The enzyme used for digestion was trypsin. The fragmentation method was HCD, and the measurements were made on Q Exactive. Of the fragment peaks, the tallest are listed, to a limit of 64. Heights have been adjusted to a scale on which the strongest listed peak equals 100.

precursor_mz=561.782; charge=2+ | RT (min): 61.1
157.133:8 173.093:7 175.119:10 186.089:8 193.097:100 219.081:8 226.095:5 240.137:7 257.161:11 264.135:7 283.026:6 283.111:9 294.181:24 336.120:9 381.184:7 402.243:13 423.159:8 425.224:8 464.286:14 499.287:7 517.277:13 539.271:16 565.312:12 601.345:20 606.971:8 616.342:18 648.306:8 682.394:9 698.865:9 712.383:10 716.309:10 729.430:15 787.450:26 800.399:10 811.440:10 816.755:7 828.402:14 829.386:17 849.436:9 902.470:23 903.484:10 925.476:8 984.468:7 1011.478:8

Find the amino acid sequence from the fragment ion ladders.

The precursor appears at m/z 561.782 with charge 2+; its neutral mass is 1121.549 Da.

The y ions, taken from the C-terminus, build up from water plus a proton (19.018):
y2 294.181: +275.163 = a gap, perhaps F + K
y4 464.286: +170.105 = a gap, perhaps A + V, or G + L/I
y5 601.345: +137.059 = H
y7 787.450: +186.105 = a gap, perhaps S + V
y8 902.470: +115.020 = D
The whole peptide (MH+) lies 220.09 above the last y ion, matching Y with the terminal +57.02

Reading from the N-terminal end, the b series starts at a proton (1.007):
b? 336.120: +335.113 = a gap that this step does not resolve
b? 423.159: +87.039 = S
b? 716.309: +293.150 = a gap, perhaps H + R
b? 829.386: +113.077 = L/I
Whole peptide (MH+, less water) minus the last b ion: 275.16 = a gap, perhaps F + K

From b 423.159, y 601.345 and the neutral mass: 99.06 = V
From b 716.309, y 464.286 and the neutral mass: 57.03 = G

What the steps support is [+57.0215]-YDSVHGL[275.163]; they leave the rest open. Read L as L or I.

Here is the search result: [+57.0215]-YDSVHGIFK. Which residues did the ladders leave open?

275.163: FK, 275.163 by calculation
Peptide mass: 1121.551 Da (calculated).

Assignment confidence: fairly confident
Annotated peaks: 193.097 is a1; 294.181 is y2; 336.120 is b2; 423.159 is b3; 464.286 is y4; 601.345 is y5; 716.309 is b6; 787.450 is y7; 829.386 is b7; 902.470 is y8